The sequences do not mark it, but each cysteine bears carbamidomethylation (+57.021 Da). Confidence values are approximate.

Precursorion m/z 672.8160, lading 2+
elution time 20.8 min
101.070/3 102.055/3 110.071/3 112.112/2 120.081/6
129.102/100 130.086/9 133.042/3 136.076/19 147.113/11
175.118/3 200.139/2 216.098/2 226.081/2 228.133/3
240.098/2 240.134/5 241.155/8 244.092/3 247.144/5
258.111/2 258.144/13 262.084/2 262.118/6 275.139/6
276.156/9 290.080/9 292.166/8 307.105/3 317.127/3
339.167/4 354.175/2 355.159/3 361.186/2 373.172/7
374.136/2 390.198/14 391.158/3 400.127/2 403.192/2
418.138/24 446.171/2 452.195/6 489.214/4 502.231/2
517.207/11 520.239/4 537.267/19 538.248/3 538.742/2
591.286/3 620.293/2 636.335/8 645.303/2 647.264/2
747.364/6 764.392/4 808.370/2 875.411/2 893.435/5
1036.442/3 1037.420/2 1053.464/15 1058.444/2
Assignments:
147.113  y1
276.156  y2
390.198  y3
537.267  y4
636.335  y5
764.392  y6
893.435  y7
1053.464  y8
591.286  y9++
292.166  b2
452.195  b3
808.370  b6
129.102  y1-H2O
130.086  y1-NH3
258.144  y2-H2O
373.172  y3-NH3
520.239  y4-NH3
747.364  y6-NH3
1036.442  y8-NH3
275.139  b2-NH3
200.139  internal QV-CO
216.098  internal NE-CO
226.081  internal NE-H2O
228.133  internal QV
240.098  internal EQ-H2O
244.092  internal NE
247.144  internal VF
258.111  internal EQ
262.084  internal CE-CO
262.118  internal FN
290.080  internal CE
361.186  internal VFN
391.158  internal FNE
400.127  internal CEQ-H2O
418.138  internal CEQ
517.207  internal CEQV
101.070  imm Q
102.055  imm E
120.081  imm F
133.042  imm C(cam)
136.076  imm Y
Rank 1: YKCEQVFNEK [confident]
Mass error: -0.4 ppm | Share of listed intensity explained: 84% | Bond coverage: 9 of 9 | Precursor neutral mass: 1343.617 Da | Order not fixed by the main ion series: none

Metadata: Fragmented using HCD. The peptides are synthetic standards.